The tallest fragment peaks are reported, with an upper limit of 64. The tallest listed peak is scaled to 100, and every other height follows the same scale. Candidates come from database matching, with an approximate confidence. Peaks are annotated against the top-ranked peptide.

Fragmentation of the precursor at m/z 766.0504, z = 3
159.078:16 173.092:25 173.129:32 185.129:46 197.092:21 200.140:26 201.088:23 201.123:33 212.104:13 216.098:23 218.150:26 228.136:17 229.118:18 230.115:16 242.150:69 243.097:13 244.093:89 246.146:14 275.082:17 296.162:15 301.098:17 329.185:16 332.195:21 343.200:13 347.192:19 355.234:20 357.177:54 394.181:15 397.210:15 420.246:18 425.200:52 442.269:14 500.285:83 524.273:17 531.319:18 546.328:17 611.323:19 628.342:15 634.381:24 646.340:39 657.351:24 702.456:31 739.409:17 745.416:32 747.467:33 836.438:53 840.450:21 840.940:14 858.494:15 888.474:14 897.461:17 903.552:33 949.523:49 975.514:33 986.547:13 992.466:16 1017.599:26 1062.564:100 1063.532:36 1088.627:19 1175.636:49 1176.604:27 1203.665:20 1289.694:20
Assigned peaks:
mz,ion
218.150,y2 +AK
500.285,y5 +PNA
628.342,y6 +Q
836.438,y8 +AH
949.523,y9 +L
739.409,y14(2+)
897.461,y17(2+) +NSD
185.129,b2 +AL
242.150,b3 +G
343.200,b4 +T
200.140,y2-H2O
201.123,y2-NH3
329.185,int(TNI)
442.269,int(TNIL)
Sequence: ALGTC[+57.0215]NSDSTNILLAHQPNAAK
ID confidence: confident, 99%
Alternative assignments: none found
PTMs: carbamidomethylation on C5
Theoretical neutral mass: 2295.1277 Da
Precursor error: +0.7 ppm
Explained intensity: 27%
Bond coverage: 10 of 21
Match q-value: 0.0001
From protein: Putative metallophosphoesterase F40B5.2 (F40B5.2, Q09320)
Protein positions: 381-402
Neutral mass: 2295.129 Da
Residues whose order the peaks leave open: A1-L2, N6-D8, S9-L13, A15-H16, P18-A20, A21-K22

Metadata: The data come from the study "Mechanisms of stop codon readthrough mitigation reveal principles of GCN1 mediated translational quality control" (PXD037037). Species in the dataset: Caenorhabditis elegans and Homo sapiens. Protein cleavage by trypsin. Acquisition: HCD on Q Exactive HF.